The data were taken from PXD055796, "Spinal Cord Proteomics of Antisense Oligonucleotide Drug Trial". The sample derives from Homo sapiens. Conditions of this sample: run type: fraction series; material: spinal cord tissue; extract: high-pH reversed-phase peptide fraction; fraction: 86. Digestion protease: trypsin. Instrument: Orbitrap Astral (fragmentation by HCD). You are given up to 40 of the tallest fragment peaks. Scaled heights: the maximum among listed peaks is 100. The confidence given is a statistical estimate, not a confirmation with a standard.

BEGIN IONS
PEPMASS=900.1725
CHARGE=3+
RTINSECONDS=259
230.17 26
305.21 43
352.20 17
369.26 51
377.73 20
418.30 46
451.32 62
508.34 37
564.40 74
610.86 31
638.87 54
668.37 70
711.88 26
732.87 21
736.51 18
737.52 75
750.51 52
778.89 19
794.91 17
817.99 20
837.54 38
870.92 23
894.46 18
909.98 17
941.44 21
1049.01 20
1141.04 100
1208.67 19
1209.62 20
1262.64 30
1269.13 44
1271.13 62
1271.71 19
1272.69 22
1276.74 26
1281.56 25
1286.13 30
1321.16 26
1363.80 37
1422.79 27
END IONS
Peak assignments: intact tag 305.21, b1(2+) 369.26, y1 451.32, y2 564.40, b5(2+) 610.86, y10(2+) 638.87, b6(2+) 668.37, b7(2+) 711.88, b1 737.52, y4 750.51, y5 837.54, y10 1276.74, y11 1363.80, b7 1422.79
Proposed peptide: (tmtpro)-K(tmtpro)PQEEDSPGPSTSSVLK(tmtpro)
Conf.: 99%
Modifications: a TMTpro tag on the N-terminus, a TMTpro tag on K1 and a TMTpro tag on K17; Molecular formula: C99[13C]21H199N23[15N]6O39; Mass error: -1.8 ppm; Share of listed intensity explained: 48%; Backbone bonds with an ion: 8 of 16; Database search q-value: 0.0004; Protein match: Selenoprotein S (SELENOS, Q9BQE4); Position in protein: 134-150; Species: Homo sapiens; Neutral mass: 2697.496 Da; Order not shown by the fragments: P2-E5, P8-T12, S14-V15